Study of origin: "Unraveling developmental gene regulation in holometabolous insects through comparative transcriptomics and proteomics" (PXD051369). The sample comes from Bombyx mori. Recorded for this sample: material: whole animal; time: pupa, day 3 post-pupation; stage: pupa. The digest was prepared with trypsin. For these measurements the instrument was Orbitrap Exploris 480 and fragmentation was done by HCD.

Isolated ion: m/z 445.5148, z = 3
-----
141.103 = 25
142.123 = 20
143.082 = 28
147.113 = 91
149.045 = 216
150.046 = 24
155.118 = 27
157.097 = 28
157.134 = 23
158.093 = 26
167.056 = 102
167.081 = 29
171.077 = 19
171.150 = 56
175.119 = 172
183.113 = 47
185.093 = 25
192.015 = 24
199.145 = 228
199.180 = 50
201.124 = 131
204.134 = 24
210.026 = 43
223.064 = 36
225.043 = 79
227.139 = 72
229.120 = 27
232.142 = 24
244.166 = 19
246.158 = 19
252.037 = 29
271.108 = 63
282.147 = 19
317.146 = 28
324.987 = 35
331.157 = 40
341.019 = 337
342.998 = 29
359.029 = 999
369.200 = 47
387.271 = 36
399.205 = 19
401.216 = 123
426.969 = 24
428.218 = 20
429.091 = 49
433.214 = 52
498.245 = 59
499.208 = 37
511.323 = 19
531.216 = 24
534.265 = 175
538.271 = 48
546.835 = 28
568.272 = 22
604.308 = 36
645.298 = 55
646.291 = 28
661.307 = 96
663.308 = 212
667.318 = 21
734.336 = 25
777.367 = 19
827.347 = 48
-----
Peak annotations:
m/z 175.119: y1 +R
m/z 401.216: y3 +PE
m/z 538.271: y4 +H
m/z 667.318: y5 +E
m/z 827.347: y6 +C[+57.0215]
m/z 531.216: y8++ +SM[+15.9949]
m/z 158.093: y1-NH3
Possible sequences:
* LC[+57.0215]SM[+15.9949]C[+57.0215]EHPER | good, 90%
PTMs: carbamidomethylation on C2, oxidation on M4 and carbamidomethylation on C5; Chemical formula: C51H83N17O19S3; Explained intensity: 10%; Bonds covered: 6 of 9; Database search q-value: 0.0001; Stretches of unproven order: L1-C2, S3-M4, P8-E9